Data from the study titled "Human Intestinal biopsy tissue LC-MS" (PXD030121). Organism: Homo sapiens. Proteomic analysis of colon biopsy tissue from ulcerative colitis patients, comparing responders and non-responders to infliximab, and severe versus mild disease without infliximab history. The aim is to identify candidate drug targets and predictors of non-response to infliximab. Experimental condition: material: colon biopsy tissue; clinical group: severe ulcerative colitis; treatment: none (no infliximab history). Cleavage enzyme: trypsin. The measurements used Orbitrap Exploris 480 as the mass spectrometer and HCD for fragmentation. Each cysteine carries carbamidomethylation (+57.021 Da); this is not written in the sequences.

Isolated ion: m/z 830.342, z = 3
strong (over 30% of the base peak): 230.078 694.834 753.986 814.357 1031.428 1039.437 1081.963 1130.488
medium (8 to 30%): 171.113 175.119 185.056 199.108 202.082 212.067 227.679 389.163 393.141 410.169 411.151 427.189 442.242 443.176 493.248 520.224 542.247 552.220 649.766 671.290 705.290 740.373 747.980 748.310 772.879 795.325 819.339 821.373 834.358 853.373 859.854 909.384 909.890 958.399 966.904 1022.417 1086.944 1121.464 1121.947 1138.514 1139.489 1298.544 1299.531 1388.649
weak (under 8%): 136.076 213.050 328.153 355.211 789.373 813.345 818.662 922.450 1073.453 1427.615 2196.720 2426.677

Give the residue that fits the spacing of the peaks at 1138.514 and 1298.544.
Observed difference: 160.030. Matching residue: cysteine (C) with carbamidomethylation. Residue mass: 160.031.

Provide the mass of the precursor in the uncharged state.
2488.004 Da, obtained as 3 × (m/z − 1.00728).

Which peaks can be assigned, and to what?
355.211 → y3
442.242 → y4
853.373 → y7
427.189 → y7++
1039.437 → y9
520.224 → y9++
1138.514 → y10
1298.544 → y11
649.766 → y11++
795.325 → y13++
859.854 → y14++
909.384 → y15++
966.904 → y16++
1031.428 → y17++
1081.963 → y18++
1130.488 → y19++
753.986 → y19+++
230.078 → b2
1022.417 → y9-NH3
1121.464 → y10-NH3
705.290 → y12-NH3++
958.399 → y16-NH3++
1073.453 → y18-NH3++
1121.947 → y19-NH3++
212.067 → b2-H2O
213.050 → b2-NH3
410.169 → b4-H2O
411.151 → b4-NH3
202.082 → a2
171.113 → int. VA
199.108 → int. PT
328.153 → int. PTE
443.176 → int. PTED
542.247 → int. PTEDV
671.290 → int. PTEDVE
136.076 → Y immonium
909.890 → y15++ 13C

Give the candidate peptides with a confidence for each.
DNPTEDVEYQCVADNCHSHAK [99%]